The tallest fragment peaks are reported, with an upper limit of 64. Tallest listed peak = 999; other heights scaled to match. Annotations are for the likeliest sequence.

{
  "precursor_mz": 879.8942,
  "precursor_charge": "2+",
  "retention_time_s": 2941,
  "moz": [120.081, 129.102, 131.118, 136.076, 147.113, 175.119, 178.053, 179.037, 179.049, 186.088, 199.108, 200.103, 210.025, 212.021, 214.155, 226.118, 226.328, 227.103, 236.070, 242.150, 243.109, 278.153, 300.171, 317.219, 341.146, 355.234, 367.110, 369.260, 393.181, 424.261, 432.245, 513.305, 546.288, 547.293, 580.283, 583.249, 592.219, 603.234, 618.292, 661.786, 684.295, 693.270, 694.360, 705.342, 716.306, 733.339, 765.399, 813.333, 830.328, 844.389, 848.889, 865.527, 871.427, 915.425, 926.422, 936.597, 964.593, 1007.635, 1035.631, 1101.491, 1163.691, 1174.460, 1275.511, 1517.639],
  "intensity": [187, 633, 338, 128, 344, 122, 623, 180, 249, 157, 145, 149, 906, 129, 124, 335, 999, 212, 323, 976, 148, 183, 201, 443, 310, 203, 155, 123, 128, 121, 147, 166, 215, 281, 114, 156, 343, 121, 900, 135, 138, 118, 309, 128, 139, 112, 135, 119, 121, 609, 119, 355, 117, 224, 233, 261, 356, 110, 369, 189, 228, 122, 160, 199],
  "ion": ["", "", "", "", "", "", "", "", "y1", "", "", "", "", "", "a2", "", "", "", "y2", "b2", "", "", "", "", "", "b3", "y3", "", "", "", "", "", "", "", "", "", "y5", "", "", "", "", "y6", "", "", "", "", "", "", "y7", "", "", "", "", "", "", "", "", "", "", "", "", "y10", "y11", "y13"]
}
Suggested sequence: IQLETSEQHTPQMGC(+57.02)
Match probability: 0.99
Modified residues: carbamidomethylation on C15; Elemental formula: C71H115N21O27S2; Calculated monoisotopic mass: 1757.7713 Da; Explained intensity: 18%; Bond coverage: 10 of 14; Source protein: Rap1 GTPase-activating protein (Rap1gap, A0A8I5ZN32); Residues: 739-753; Organism: Rattus norvegicus; Residues the ladder does not order: I1-Q2, S6-Q8, P11-Q12
Probable co-eluting peptide: VLRPQVTAVAQQNQGEAPEPQDMK/3 at m/z 878.78, with y1 147.113, y2 278.153, b3 369.260, y3 393.181, y5 618.292, y7 844.389, b8 865.527, y8 915.425, b9 964.593, b10 1035.631, y10 1101.491, b11 1163.691

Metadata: organism=Rattus norvegicus. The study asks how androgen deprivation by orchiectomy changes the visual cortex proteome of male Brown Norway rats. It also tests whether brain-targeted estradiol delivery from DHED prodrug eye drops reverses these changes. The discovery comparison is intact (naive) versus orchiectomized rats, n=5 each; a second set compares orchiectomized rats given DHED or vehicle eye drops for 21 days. Sample conditions: strain: Brown Norway; material: visual cortex. Digestion protease: trypsin. MS instrument: Orbitrap Exploris 480.